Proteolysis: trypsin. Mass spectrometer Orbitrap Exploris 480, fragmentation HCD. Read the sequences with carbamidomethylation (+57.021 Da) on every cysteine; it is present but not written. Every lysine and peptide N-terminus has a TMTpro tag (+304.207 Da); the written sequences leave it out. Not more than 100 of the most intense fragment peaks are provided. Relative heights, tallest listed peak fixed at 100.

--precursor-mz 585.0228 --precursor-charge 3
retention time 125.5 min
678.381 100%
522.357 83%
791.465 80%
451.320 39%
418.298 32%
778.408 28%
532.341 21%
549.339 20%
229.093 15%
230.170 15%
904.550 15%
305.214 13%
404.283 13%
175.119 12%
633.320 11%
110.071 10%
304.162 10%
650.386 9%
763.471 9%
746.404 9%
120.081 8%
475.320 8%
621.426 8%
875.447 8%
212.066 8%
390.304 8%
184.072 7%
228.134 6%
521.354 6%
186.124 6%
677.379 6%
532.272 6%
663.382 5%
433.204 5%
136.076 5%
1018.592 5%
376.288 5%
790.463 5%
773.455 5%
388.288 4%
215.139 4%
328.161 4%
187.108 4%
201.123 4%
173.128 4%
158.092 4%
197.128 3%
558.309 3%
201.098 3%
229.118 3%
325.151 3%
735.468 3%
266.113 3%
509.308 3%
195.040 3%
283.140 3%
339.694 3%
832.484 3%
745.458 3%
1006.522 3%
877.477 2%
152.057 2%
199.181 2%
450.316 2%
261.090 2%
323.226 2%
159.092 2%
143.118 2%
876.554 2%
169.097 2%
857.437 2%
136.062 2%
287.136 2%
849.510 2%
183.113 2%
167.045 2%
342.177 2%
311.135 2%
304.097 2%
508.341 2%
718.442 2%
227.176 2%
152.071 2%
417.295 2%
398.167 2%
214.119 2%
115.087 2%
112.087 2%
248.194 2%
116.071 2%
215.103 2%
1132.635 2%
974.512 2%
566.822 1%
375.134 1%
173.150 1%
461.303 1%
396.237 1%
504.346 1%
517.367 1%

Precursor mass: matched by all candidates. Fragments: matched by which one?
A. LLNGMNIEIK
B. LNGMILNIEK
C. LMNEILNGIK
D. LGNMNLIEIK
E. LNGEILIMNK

C; LMNEILNGIK. How many b and y ions does each candidate match? 2 for A, 3 for B, 8 for C, 3 for D and 3 for E.

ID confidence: 98%
Matched peaks:
451.320 → y_1 +K
621.426 → y_3 +GI
735.468 → y_4 +N
418.298 → b_1 +L
549.339 → b_2 +M
663.382 → b_3 +N
1018.592 → b_6 +EIL
1132.635 → b_7 +N
718.442 → y_4-NH3
390.304 → a_1
305.214 → tag ion
Apparently also in the isolation window: VAGMDVELTVEER, 3+, precursor 584.64. Ions: y_1 175.119, y_2 304.162, y_3 433.204, b_2 475.320, y_4 532.272, b_3 532.341, y_5 633.320, y_6 746.404, b_5 778.408, y_7 875.447, b_6 877.477, y_8 974.512, b_7 1006.522